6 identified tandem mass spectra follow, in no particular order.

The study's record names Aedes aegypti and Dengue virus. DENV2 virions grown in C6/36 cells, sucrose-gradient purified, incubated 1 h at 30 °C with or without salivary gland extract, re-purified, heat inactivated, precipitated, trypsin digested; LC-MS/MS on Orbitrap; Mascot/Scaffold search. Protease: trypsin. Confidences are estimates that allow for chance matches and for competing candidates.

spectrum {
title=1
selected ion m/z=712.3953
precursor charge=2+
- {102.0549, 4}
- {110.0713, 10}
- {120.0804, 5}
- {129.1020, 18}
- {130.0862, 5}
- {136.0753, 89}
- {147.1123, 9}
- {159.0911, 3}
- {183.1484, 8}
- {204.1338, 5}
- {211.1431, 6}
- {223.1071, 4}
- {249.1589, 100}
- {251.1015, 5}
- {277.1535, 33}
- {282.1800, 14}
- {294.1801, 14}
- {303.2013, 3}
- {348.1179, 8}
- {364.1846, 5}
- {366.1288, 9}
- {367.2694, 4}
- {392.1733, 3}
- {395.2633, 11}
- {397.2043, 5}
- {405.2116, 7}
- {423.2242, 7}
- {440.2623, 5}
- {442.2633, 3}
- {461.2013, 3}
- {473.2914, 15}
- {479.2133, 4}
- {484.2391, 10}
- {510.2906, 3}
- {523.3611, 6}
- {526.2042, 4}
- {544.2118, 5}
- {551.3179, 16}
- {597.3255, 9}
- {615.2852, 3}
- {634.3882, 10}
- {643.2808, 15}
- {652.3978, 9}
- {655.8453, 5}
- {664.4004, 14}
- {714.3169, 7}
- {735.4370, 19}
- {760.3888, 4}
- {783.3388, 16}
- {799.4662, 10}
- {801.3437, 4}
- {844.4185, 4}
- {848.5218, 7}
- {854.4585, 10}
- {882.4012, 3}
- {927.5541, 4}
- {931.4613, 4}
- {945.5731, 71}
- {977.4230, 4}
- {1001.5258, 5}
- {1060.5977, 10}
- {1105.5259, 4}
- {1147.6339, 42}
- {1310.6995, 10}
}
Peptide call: IYSDPLALKEFK
ID confidence: 0.99
Matched peaks: 102.0549 [imm(E)]; 120.0804 [imm(F)]; 129.1020 [y(1)-H2O]; 130.0862 [y(1)-NH3]; 136.0753 [imm(Y)]; 147.1123 [y(1)]; 183.1484 [internal-PL-CO]; 211.1431 [internal-PL]; 223.1071 [internal-YS-CO]; 249.1589 [a(2)]; 251.1015 [internal-YS]; 277.1535 [b(2)]; 282.1800 [internal-PLA]; 294.1801 [y(2)]; 348.1179 [internal-YSD-H2O]; 364.1846 [b(3)]; 366.1288 [internal-YSD]; 395.2633 [internal-PLAL]; 397.2043 [internal-DPLA]; 405.2116 [y(3)-H2O]; 423.2242 [y(3)]; 442.2633 [internal-ALKE]; 461.2013 [b(4)-H2O]; 473.2914 [y(8)++]; 479.2133 [b(4)]; 523.3611 [internal-PLALK]; 551.3179 [y(4)]; 652.3978 [internal-PLALKE]; 655.8453 [y(11)++]; 664.4004 [y(5)]; 735.4370 [y(6)]; 760.3888 [b(7)]; 848.5218 [y(7)]; 927.5541 [y(8)-H2O]; 945.5731 [y(8)]; 1060.5977 [y(9)]; 1147.6339 [y(10)]; 1310.6995 [y(11)]

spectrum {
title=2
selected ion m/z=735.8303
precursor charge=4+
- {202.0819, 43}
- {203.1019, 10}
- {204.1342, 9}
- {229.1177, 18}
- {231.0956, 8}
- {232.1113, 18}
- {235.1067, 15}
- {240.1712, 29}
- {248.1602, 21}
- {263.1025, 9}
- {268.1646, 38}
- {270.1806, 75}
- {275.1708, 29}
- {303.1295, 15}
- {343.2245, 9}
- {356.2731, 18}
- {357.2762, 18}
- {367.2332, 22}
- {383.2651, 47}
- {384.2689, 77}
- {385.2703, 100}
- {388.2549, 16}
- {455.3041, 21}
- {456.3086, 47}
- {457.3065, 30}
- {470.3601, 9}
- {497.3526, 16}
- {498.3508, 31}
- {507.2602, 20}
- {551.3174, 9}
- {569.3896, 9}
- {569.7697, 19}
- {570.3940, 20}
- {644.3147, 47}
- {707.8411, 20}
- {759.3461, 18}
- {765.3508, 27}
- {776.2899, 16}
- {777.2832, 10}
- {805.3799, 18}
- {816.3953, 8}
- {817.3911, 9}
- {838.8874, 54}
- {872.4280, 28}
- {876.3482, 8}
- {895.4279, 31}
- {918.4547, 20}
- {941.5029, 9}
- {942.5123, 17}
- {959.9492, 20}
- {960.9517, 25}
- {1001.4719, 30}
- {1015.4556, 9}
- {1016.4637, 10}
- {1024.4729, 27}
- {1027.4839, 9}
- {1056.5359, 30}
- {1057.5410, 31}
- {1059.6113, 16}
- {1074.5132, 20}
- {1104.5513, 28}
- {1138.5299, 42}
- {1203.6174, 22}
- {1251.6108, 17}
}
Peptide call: SNTTETC(cam)VEELFDYLHELDHC(cam)VTK
ID confidence: 0.99
Matched peaks: 202.0819 [b(2)]; 248.1602 [y(2)]; 303.1295 [b(3)]; 507.2602 [y(4)]; 569.7697 [y(9)++]; 644.3147 [y(5)]; 707.8411 [y(11)++]; 759.3461 [y(6)]; 765.3508 [y(12)++]; 776.2899 [b(7)-H2O]; 838.8874 [y(13)++]; 872.4280 [y(7)]; 876.3482 [b(8)-NH3]; 895.4279 [y(14)++]; 959.9492 [y(15)++]; 1001.4719 [y(8)]; 1024.4729 [y(16)++]; 1138.5299 [y(9)]; 1251.6108 [y(10)]

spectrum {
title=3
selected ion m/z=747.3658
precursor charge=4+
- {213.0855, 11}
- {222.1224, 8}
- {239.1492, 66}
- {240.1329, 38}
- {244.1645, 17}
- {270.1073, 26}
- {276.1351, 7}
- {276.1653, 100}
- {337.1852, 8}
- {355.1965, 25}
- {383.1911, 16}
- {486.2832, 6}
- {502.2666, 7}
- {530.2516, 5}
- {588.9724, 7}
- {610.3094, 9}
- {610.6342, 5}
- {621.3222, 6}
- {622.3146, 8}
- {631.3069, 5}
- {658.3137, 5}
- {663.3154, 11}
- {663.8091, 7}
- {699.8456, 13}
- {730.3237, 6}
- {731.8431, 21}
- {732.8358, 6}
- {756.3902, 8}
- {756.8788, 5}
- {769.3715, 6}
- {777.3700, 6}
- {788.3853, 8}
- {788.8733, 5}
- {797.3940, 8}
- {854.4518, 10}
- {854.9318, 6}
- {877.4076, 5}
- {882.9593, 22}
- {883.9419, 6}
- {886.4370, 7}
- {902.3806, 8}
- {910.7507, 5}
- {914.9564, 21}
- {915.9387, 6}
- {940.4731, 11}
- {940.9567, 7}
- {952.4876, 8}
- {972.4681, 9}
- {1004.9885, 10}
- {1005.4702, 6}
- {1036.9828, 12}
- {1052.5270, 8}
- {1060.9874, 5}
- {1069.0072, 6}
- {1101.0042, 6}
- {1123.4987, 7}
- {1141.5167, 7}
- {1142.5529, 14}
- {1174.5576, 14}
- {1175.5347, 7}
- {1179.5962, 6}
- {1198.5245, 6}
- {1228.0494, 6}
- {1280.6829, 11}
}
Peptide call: QKPDGIFQEDGPVIHQEM(ox)IGGFRDTR
ID confidence: 0.90
Matched peaks: 213.0855 [internal-PD]; 239.1492 [b(2)-H2O]; 240.1329 [b(2)-NH3]; 270.1073 [internal-PDG]; 276.1351 [internal-FQ]; 276.1653 [y(2)]; 337.1852 [b(3)-NH3]; 383.1911 [internal-PDGI]; 610.3094 [y(16)+++]; 622.3146 [b(6)-NH3]; 658.3137 [internal-PDGIFQ]; 663.3154 [y(11)++]; 699.8456 [y(12)-CH4SO++]; 731.8431 [y(12)++]; 756.3902 [y(13)-CH4SO++]; 788.3853 [y(13)++]; 854.4518 [y(15)-CH4SO++]; 882.9593 [y(16)-CH4SO++]; 886.4370 [y(15)++]; 914.9564 [y(16)++]; 940.4731 [y(17)-CH4SO++]; 972.4681 [y(17)++]; 1004.9885 [y(18)-CH4SO++]; 1036.9828 [y(18)++]; 1101.0042 [y(19)++]; 1141.5167 [b(10)-NH3]; 1142.5529 [y(20)-CH4SO++]; 1174.5576 [y(20)++]; 1198.5245 [b(11)-NH3]

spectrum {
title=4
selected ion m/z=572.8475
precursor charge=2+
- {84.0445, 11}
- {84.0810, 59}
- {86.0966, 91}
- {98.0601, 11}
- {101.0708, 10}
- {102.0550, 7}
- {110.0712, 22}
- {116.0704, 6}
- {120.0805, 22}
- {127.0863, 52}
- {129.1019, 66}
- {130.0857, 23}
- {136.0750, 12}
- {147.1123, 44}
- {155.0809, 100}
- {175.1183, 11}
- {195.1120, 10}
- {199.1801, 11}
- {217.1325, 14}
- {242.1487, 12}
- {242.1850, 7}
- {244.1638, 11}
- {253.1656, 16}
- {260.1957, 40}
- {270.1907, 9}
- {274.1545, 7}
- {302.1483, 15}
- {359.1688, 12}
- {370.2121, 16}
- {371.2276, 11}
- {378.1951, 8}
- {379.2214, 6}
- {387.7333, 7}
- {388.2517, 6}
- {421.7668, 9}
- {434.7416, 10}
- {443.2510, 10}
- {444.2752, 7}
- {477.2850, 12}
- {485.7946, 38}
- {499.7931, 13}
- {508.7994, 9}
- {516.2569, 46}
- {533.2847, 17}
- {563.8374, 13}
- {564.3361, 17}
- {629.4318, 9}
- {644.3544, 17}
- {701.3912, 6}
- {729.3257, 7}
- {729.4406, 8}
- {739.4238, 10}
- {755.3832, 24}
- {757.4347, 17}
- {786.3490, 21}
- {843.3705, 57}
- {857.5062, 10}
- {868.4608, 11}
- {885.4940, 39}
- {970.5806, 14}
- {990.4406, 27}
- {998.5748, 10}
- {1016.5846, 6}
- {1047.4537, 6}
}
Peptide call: LRMDKLQLK
ID confidence: 0.99
Matched peaks: 84.0445 [imm(Q-NH3)]; 84.0810 [imm(K-NH3)]; 86.0966 [imm(L/I)]; 101.0708 [imm(Q)]; 129.1019 [y(1)-H2O]; 130.0857 [y(1)-NH3]; 147.1123 [y(1)]; 242.1850 [y(2)-H2O]; 253.1656 [b(2)-NH3]; 260.1957 [y(2)]; 270.1907 [b(2)]; 370.2121 [b(6)-H2O++]; 371.2276 [y(3)-NH3]; 379.2214 [b(6)++]; 388.2517 [y(3)]; 434.7416 [b(7)-NH3++]; 443.2510 [b(7)++]; 499.7931 [b(8)++]; 516.2569 [b(4)]; 563.8374 [p-H2O++]; 564.3361 [p-NH3++]; 629.4318 [y(5)]; 644.3544 [b(5)]; 729.4406 [a(6)]; 739.4238 [b(6)-H2O]; 757.4347 [b(6)]; 868.4608 [b(7)-NH3]; 885.4940 [b(7)]; 970.5806 [a(8)]; 998.5748 [b(8)]

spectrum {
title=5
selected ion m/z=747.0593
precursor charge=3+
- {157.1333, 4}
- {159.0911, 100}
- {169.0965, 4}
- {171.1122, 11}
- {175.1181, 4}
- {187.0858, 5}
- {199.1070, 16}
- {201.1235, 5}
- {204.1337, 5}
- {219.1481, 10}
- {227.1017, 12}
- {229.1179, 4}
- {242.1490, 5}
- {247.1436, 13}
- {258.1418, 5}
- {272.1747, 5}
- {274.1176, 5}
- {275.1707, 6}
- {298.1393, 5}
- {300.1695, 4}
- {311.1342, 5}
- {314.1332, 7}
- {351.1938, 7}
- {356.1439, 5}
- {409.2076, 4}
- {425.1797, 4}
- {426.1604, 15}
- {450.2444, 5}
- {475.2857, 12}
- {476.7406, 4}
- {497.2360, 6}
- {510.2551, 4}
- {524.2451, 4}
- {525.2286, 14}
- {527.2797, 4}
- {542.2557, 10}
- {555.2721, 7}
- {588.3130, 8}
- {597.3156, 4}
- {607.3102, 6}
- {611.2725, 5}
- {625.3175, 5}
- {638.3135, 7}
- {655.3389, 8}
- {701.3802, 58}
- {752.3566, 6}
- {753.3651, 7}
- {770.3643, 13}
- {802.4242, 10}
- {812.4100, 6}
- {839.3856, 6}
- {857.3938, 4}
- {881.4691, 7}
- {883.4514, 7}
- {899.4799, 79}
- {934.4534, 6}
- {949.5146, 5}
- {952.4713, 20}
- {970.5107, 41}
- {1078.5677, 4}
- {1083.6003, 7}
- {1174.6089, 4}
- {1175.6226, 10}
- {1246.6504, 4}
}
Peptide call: QAQDVIDLSWLAPTPESIQK
ID confidence: 0.99
Matched peaks: 159.0911 [imm(W)]; 169.0965 [internal-AP]; 171.1122 [internal-PT-CO]; 199.1070 [internal-PT]; 201.1235 [internal-LS]; 227.1017 [internal-PE]; 229.1179 [internal-ID]; 242.1490 [internal-IQ]; 258.1418 [y(2)-NH3]; 272.1747 [internal-WL-CO]; 274.1176 [internal-SW]; 275.1707 [y(2)]; 300.1695 [internal-WL]; 311.1342 [b(3)-NH3]; 314.1332 [internal-PES]; 351.1938 [y(6)++]; 425.1797 [b(4)-H2O]; 426.1604 [b(4)-NH3]; 450.2444 [y(8)++]; 475.2857 [y(4)]; 524.2451 [b(5)-H2O]; 525.2286 [b(5)-NH3]; 542.2557 [b(5)]; 555.2721 [internal-PESIQ]; 625.3175 [internal-PTPESI]; 638.3135 [b(6)-NH3]; 655.3389 [b(6)]; 701.3802 [y(6)]; 752.3566 [b(7)-H2O]; 770.3643 [b(7)]; 802.4242 [y(7)]; 881.4691 [y(8)-H2O]; 883.4514 [b(8)]; 899.4799 [y(8)]; 952.4713 [b(9)-H2O]; 970.5107 [y(9)]; 1083.6003 [y(10)]

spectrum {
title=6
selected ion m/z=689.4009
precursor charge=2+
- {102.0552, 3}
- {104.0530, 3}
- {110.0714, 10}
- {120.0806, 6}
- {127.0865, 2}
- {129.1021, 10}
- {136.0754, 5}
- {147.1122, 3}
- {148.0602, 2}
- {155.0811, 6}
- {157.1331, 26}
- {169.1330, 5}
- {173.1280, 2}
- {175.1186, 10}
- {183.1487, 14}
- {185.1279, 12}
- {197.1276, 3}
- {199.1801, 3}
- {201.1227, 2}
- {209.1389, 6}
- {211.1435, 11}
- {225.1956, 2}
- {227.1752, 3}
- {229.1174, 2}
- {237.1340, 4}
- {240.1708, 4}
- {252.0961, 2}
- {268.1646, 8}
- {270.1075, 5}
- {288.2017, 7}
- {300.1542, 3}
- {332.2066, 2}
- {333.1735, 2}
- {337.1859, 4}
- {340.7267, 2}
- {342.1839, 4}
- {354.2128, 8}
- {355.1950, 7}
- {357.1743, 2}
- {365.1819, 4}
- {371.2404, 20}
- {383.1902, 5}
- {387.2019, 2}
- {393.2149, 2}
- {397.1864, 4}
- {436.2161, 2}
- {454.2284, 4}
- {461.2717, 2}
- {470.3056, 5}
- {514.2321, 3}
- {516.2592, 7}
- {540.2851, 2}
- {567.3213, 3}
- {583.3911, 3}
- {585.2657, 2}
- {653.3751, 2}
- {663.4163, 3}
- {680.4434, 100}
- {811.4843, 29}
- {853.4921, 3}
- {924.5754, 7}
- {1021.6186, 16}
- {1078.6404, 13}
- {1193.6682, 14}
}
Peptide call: ALDGPIMPIVPVR
ID confidence: 0.99
Matched peaks: 104.0530 [imm(M)]; 127.0865 [internal-GP-CO]; 155.0811 [internal-GP]; 157.1331 [a(2)]; 169.1330 [internal-VP-CO]; 175.1186 [y(1)]; 183.1487 [internal-PI-CO]; 185.1279 [b(2)]; 197.1276 [internal-VP]; 201.1227 [internal-LD-CO]; 211.1435 [internal-PI]; 229.1174 [internal-LD]; 268.1646 [internal-GPI]; 270.1075 [internal-DGP]; 300.1542 [b(3)]; 340.7267 [y(6)++]; 342.1839 [internal-PIM]; 354.2128 [y(3)-NH3]; 357.1743 [b(4)]; 371.2404 [y(3)]; 383.1902 [internal-LDGP]; 436.2161 [b(5)-H2O]; 454.2284 [b(5)]; 470.3056 [y(4)]; 583.3911 [y(5)]; 663.4163 [y(6)-NH3]; 680.4434 [y(6)]; 811.4843 [y(7)]; 924.5754 [y(8)]; 1021.6186 [y(9)]; 1078.6404 [y(10)]; 1193.6682 [y(11)]